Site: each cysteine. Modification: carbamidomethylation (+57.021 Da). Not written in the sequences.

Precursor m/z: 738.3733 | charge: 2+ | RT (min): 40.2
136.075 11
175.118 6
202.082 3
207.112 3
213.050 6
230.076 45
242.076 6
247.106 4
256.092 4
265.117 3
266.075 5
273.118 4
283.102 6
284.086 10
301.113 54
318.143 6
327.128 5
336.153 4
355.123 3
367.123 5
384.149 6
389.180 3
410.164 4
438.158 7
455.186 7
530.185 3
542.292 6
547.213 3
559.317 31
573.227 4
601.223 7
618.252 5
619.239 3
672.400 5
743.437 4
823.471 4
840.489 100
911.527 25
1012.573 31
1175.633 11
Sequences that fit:
* NDAYTAPALPSSIR | confident
Modifications: none; Calculated mass: 1474.7416 Da; Precursor error: -6.5 ppm; Source protein: Polymerase delta-interacting protein 3 (POLDIP3, Q9BY77); Position in protein: 233-246; Observed mass: 1474.732 Da; Residues whose order the peaks leave open: N1-D2, P10-I13
Fragment annotation: y1 at 175.118, y5 at 559.317, y6 at 672.400, y7 at 743.437, y8 at 840.489, y9 at 911.527, y10 at 1012.573, y11 at 1175.633, b2 at 230.076, b3 at 301.113, y5-NH3 at 542.292, b2-NH3 at 213.050, b3-H2O at 283.102, b3-NH3 at 284.086, b5-H2O at 547.213, b6-H2O at 618.252, a2 at 202.082, a3 at 273.118, internal-YT-H2O at 247.106, internal-YT at 265.117, internal-AYT-H2O at 318.143, internal-AYT at 336.153, Imm-Y at 136.075

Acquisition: The analysed material came from Homo sapiens. Fragmentation by HCD.